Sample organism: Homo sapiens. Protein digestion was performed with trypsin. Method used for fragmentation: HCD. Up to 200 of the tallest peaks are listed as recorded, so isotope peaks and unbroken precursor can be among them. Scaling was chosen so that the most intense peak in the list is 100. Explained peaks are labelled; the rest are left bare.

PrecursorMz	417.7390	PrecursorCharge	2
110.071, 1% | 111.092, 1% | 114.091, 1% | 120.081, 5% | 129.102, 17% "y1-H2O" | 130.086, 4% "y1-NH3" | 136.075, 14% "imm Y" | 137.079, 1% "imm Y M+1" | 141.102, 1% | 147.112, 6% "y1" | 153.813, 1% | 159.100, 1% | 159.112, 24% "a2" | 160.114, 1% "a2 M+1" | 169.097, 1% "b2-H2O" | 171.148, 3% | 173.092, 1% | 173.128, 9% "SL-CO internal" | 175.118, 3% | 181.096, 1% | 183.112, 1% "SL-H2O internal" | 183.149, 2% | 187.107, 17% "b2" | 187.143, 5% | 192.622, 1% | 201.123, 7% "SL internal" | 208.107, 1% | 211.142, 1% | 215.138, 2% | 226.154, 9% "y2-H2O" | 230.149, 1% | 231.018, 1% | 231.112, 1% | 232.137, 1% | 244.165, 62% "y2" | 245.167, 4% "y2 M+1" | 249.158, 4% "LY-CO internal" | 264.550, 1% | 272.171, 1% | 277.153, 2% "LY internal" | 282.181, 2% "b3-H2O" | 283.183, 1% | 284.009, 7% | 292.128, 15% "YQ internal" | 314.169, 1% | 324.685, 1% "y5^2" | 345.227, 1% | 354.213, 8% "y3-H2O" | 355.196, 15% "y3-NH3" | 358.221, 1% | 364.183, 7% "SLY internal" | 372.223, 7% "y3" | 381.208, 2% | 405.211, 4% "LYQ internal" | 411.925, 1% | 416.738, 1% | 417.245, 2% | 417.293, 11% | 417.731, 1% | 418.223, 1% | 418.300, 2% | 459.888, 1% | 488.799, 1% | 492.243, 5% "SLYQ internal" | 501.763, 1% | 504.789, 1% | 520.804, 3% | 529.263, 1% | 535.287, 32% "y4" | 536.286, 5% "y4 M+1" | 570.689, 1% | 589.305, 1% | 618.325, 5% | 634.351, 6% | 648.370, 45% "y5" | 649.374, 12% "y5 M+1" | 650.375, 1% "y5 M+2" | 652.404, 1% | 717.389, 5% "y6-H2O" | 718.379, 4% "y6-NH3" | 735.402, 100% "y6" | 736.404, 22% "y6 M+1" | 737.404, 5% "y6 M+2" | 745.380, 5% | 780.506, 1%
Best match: VSLYQPK
Assignment confidence: very high, 99%
Modifications: none | Chemical formula: C39H63N9O11 | Calculated monoisotopic mass: 833.4647 Da | Mass error: -1.5 ppm | Backbone bonds with an ion: 6 of 6 | Species: Homo sapiens